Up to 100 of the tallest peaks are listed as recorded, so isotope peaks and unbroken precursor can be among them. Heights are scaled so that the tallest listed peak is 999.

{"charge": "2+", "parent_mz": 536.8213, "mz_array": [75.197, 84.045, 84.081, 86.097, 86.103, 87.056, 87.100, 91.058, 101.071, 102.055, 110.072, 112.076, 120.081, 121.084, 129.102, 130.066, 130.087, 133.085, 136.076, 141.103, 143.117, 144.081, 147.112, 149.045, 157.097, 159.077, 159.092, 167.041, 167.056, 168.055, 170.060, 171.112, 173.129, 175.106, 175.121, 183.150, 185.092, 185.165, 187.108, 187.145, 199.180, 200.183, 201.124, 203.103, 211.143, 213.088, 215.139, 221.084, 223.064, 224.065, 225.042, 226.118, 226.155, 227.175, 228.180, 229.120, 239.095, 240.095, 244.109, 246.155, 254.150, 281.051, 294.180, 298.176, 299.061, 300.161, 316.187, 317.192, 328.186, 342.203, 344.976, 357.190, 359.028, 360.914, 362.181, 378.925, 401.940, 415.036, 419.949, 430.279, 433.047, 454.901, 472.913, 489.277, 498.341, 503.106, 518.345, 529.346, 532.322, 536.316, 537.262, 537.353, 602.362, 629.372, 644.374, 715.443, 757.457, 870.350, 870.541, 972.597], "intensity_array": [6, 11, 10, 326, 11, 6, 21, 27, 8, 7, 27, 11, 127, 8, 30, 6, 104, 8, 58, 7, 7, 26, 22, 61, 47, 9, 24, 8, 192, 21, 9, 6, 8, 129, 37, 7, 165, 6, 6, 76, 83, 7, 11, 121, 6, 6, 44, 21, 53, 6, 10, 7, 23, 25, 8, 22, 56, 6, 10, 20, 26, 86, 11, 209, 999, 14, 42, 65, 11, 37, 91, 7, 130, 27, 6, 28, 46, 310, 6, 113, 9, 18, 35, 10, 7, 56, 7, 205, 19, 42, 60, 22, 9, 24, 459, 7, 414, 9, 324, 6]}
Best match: TTLLDVLAAR [99%]
PTMs: none | Intensity explained: 48% | Bonds covered: 8 of 9 | From protein: ABC transporter domain-containing protein (SMACR_00699, A0A8S9A041) | Protein positions: 893-902 | Neutral mass: 1071.628 Da
What each peak is: immonium L/I 86.097 | immonium L/I 13C 87.100 | a2 175.106 | y1 175.121 | b2-H2O 185.092 | int TL-CO 187.145 | int LL-CO 199.180 | int LL-CO 13C 200.183 | int LD-CO 201.124 | b2 203.103 | int TL 215.139 | int LL 227.175 | int LL 13C 228.180 | int LD 229.120 | y2 246.155 | b3-H2O 298.176 | b3 316.187 | y3 317.192 | int LDV 328.186 | int LLD 342.203 | y4 430.279 | y5 529.346 | y6 644.374 | y7 757.457 | y8 870.541

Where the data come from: The biological source of the sample is Sordaria macrospora. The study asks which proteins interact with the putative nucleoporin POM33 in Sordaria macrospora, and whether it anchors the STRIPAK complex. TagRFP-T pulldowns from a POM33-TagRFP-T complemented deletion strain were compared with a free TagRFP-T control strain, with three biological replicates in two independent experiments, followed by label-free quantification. The sample: material: mycelium; medium: biomalt maize medium (BMM), liquid; time: 3 days growth; extract: anti-TagRFP-T pulldown, in-gel tryptic digest. Protein cleavage by trypsin. Mass spectrometer: Q Exactive HF. These are deconvoluted peaks, so an ion of higher charge, the precursor included, can appear at its 1+ m/z.